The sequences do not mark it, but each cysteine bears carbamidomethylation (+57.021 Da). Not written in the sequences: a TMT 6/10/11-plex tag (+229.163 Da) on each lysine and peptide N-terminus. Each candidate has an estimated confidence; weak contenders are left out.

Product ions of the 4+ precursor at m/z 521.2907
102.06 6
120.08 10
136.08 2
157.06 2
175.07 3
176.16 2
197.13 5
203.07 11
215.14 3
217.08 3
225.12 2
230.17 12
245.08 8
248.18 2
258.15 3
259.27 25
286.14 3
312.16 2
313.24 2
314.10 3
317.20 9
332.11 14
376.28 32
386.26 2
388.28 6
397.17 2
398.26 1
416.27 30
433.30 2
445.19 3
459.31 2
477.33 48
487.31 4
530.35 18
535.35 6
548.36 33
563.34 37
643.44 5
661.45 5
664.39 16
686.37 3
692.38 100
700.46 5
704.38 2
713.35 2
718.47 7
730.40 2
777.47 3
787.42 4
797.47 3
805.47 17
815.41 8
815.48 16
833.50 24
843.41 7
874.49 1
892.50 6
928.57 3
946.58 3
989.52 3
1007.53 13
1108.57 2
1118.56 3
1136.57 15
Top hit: SVFEISDEIN[Deamidated]GLATK (almost certain, 99%)
Modified residues: deamidation on N10 | Chemical formula: C87[13C]8H154N18[15N]2O31 | Precursor mass error: +1.9 ppm | Intensity explained: 86% | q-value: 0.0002 | Source protein: Dihydrolipoyllysine-residue acetyltransferase component of pyruvate dehydrogenase complex (pdhC, P21883) | Species: Bacillus subtilis | Neutral mass: 2081.134 Da | Order taken from the database: none
Peaks accounted for:
  692.38 b4
  477.33 y2
  563.34 b3
  548.36 y3
  376.28 y1
  416.27 b2
  833.50 y6
  530.35 y3-18
  805.47 b5
  664.39 a4
  815.48 y6-18
  1136.57 b8
  332.11 int SDE
  1007.53 b7
  230.17 cleaved tag
  203.07 int SD
  120.08 imm. F
  317.20 b1
  245.08 int DE
  718.47 y5
  102.06 imm. E
  535.35 a3
  388.28 a2
  892.50 b6
  661.45 y4
  700.46 y5-18
  643.44 y4-18
  286.14 int IN[Deamidated]G
  989.52 b7-18
  175.07 int SD-28
  1118.56 b8-18
  946.58 y7
  928.57 y7-18
  217.08 int DE-28
  445.19 int EISD
  777.47 a5
  314.10 int SDE-18
  459.31 y2-18
  1108.57 a8
  398.26 b2-18
  874.49 b6-18

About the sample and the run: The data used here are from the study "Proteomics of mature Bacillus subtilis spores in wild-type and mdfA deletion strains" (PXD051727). Species: Bacillus subtilis PY79. Sample details: strain: PY79; material: mature spores; extract: high pH reversed-phase peptide fraction; fraction: 3. The digesting enzyme was trypsin. Mass spectrometer: Orbitrap Fusion.